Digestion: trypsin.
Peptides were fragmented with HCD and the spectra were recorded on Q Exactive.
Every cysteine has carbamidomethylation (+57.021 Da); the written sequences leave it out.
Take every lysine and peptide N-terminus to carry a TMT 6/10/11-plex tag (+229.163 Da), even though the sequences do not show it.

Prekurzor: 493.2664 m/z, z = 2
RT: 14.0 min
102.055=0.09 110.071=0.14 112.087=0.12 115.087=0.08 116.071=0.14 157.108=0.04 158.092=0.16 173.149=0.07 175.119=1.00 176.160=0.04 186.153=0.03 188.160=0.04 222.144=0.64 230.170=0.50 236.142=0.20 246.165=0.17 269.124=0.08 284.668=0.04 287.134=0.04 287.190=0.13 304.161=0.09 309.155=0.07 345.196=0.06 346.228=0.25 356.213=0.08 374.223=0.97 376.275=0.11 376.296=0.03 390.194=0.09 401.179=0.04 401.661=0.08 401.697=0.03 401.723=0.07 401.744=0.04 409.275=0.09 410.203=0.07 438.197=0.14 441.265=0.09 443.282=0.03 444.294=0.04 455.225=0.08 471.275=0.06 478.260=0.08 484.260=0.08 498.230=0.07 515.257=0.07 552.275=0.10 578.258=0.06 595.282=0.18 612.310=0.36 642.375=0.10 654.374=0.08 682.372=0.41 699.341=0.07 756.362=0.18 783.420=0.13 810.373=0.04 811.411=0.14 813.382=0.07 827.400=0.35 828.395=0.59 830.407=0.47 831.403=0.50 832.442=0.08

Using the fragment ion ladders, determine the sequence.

The precursor ion (m/z 493.2664, charge 2+) has a neutral mass of 984.518 Da.

y series, read from the C-terminus, starting from water plus a proton (19.018):
y1 175.119: +156.101 = R
y2 304.161: +129.042 = E
y4 515.257: +211.096 = perhaps N + P (order unknown)
y5 612.310: +97.053 = P
y6 699.341: +87.031 = S
Last y ion to whole peptide (MH+): 286.18 = G with the terminal +229.16

With a proton (1.007) as the starting point, the b ladder from the N-terminus reads:
b1 287.190: +286.183 = G with the terminal +229.16
b2 374.223: +87.033 = S
b3 471.275: +97.052 = P
b5 682.372: +211.097 = perhaps N + P (order unknown)
b6 811.411: +129.039 = E
Subtract the last b ion from the whole peptide (MH+, less water): 156.10 = R

Reading, N- to C-terminus: GSP{211.097}ER (unresolved stretches are given as masses).

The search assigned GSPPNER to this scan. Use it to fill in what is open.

211.097 Da is PN, whose residues add up to 211.096.
The peptide's calculated mass is 984.519 Da.

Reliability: almost certain
Peak identities: [(102.055, "imm(E)"), (112.087, "imm(R-NH3)"), (157.108, "y1-H2O"), (158.092, "y1-NH3"), (175.119, "y1"), (230.170, "whole tag"), (287.134, "y2-NH3"), (287.190, "b1"), (304.161, "y2"), (309.155, "int. PPN"), (346.228, "a2"), (356.213, "b2-H2O"), (374.223, "b2"), (401.179, "y3-NH3"), (438.197, "int. PPNE"), (443.282, "a3"), (471.275, "b3"), (484.260, "precursor-H2O++"), (498.230, "y4-NH3"), (515.257, "y4"), (595.282, "y5-NH3"), (612.310, "y5"), (654.374, "a5"), (682.372, "b5"), (699.341, "y6"), (783.420, "a6"), (811.411, "b6")]